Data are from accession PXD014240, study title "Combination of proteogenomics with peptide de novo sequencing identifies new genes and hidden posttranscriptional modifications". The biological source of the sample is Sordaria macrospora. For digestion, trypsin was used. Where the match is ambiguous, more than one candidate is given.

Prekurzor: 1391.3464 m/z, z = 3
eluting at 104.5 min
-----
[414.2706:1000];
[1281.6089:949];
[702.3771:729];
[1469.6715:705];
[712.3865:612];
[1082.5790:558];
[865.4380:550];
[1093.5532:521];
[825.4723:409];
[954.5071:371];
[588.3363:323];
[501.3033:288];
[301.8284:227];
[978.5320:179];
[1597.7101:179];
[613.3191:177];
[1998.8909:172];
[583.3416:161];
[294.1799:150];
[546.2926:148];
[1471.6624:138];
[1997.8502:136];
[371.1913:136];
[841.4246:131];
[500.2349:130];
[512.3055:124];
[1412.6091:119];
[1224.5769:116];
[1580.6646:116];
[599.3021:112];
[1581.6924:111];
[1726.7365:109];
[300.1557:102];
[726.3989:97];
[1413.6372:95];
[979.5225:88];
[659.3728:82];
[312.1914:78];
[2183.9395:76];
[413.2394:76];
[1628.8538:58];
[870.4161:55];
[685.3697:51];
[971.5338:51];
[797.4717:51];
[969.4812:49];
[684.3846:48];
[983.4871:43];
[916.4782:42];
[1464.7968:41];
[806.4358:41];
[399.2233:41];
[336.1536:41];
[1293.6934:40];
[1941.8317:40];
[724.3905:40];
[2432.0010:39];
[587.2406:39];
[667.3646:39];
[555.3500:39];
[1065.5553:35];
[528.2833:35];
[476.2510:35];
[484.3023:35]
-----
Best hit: VLLGEAEIEQPITAYIFTGQGSQEQGMGMDLYNSSPVAK
Confidence: near certain
Mods: none
Chemical formula: C183H287N45O62S2
Error: +1.1 ppm
Bond coverage: 21 of 38
Protein: Fatty acid synthase subunit beta (SMACR_00840, A0A8S8ZKQ6)
Residues: 1681-1719
Organism: Sordaria macrospora
What each peak is:
-----
[414.2706:1000] "y4";
[1281.6089:949] "y12";
[702.3771:729] "y7";
[1469.6715:705] "y14";
[712.3865:612] "b7";
[1082.5790:558] "b10";
[865.4380:550] "y8";
[1093.5532:521] "y10";
[825.4723:409] "b8";
[954.5071:371] "b9";
[588.3363:323] "y6";
[501.3033:288] "y5";
[301.8284:227] "unassigned";
[978.5320:179] "y9";
[1597.7101:179] "y15";
[613.3191:177] "unassigned";
[1998.8909:172] "y19";
[583.3416:161] "b6";
[294.1799:150] "int PIT-H2O";
[546.2926:148] "int PITAY";
[1471.6624:138] "unassigned";
[1997.8502:136] "unassigned";
[371.1913:136] "int IEQ";
[841.4246:131] "unassigned";
[500.2349:130] "int EIEQ";
[512.3055:124] "b5";
[1412.6091:119] "unassigned";
[1224.5769:116] "y11";
[1580.6646:116] "unassigned";
[599.3021:112] "unassigned";
[1581.6924:111] "unassigned";
[1726.7365:109] "unassigned";
[300.1557:102] "int LGE";
[726.3989:97] "unassigned";
[1413.6372:95] "unassigned";
[979.5225:88] "unassigned";
[659.3728:82] "int PITAYI";
[312.1914:78] "int PIT";
[2183.9395:76] "y21";
[413.2394:76] "int LLGE";
[1628.8538:58] "unassigned";
[870.4161:55] "unassigned";
[685.3697:51] "unassigned";
[971.5338:51] "unassigned";
[797.4717:51] "a8";
[969.4812:49] "unassigned";
[684.3846:48] "unassigned";
[983.4871:43] "unassigned";
[916.4782:42] "unassigned";
[1464.7968:41] "b14";
[806.4358:41] "unassigned";
[399.2233:41] "unassigned";
[336.1536:41] "int TAY";
[1293.6934:40] "unassigned";
[1941.8317:40] "y18";
[724.3905:40] "unassigned";
[2432.0010:39] "unassigned";
[587.2406:39] "unassigned";
[667.3646:39] "unassigned";
[555.3500:39] "a6";
[1065.5553:35] "b10-NH3";
[528.2833:35] "unassigned";
[476.2510:35] "unassigned";
[484.3023:35] "unassigned"
-----